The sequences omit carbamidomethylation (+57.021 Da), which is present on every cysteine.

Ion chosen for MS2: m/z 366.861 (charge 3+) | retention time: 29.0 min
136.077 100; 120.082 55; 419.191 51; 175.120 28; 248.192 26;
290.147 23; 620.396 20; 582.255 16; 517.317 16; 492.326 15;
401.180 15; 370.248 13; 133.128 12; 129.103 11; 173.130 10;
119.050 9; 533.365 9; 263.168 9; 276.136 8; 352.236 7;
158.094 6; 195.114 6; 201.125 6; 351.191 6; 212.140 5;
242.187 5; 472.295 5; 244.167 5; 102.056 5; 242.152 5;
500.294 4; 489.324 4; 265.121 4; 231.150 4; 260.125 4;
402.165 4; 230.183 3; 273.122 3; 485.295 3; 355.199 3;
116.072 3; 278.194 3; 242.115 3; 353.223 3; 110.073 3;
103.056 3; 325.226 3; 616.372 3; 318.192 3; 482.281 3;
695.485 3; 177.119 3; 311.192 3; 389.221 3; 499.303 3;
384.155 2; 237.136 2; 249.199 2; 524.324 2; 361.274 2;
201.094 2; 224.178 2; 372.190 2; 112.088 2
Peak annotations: y1+ at 175.120; y2+ at 290.147; y3+ at 419.191; y4+ at 582.255; b2+ at 242.187; b3+ at 370.248; b4+ at 517.317; y1-NH3+ at 158.094; y2-NH3+ at 273.122; y3-H2O+ at 401.180; y3-NH3+ at 402.165; y3-H2O++ at 201.094; b2-H2O+ at 224.178; b3-H2O+ at 352.236; b3-NH3+ at 353.223; b4-H2O+ at 499.303; b4-NH3+ at 500.294; a4+ at 489.324; int. LQ at 242.152; int. QF at 276.136; int. LQF at 389.221; imm E at 102.056; imm R-NH3 at 112.088; imm F at 120.082; imm Y at 136.077
Top candidate: KLQFYEDR (confident)
Modified residues: none; Elemental formula: C50H75N13O15; Calculated mass: 1097.5506 Da; Cleavages seen: 6 of 7; Stretches of unproven order: K1-L2

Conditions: The sample was obtained from Homo sapiens. Experimental condition: extract: whole proteome; method: triplex SILAC (light/medium/heavy), basic reversed-phase fractionation, Q Exactive; silac mix: light DMSO, medium lenalidomide 1 uM, heavy lenalidomide 10 uM; fraction: 21. Proteins were digested with trypsin. Dissociation method: HCD.